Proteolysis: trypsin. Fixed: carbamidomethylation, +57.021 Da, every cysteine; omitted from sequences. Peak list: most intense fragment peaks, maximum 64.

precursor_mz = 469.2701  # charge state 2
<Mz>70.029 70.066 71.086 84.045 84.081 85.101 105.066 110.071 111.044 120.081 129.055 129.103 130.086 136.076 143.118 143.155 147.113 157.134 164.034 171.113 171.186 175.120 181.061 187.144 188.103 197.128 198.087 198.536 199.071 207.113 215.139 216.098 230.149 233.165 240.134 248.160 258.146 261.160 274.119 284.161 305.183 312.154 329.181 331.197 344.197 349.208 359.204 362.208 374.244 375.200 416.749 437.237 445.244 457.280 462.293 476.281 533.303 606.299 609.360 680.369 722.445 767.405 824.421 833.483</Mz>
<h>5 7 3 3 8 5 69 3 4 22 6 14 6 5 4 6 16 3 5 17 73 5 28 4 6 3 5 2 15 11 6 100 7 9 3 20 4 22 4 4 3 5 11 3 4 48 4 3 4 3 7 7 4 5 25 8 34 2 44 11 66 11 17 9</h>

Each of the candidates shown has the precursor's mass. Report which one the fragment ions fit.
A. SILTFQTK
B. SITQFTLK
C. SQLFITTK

SQLFITTK, listed as C.

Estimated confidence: 99%
Matched peaks: 147.113 y1 | 248.160 y2 | 349.208 y3 | 462.293 y4 | 609.360 y5 | 305.183 y5++ | 722.445 y6 | 216.098 b2 | 329.181 b3 | 129.103 y1-H2O | 130.086 y1-NH3 | 230.149 y2-H2O | 331.197 y3-H2O | 833.483 y7-NH3 | 416.749 y7-H2O++ | 198.087 b2-H2O | 199.071 b2-NH3 | 312.154 b3-NH3 | 188.103 a2 | 187.144 IT-CO internal | 197.128 IT-H2O internal | 215.139 IT internal | 233.165 LF-CO internal | 261.160 LF internal | 344.197 FIT-H2O internal | 362.208 FIT internal | 374.244 LFI internal | 84.045 immonium Q-NH3 | 84.081 immonium K-NH3 | 120.081 immonium F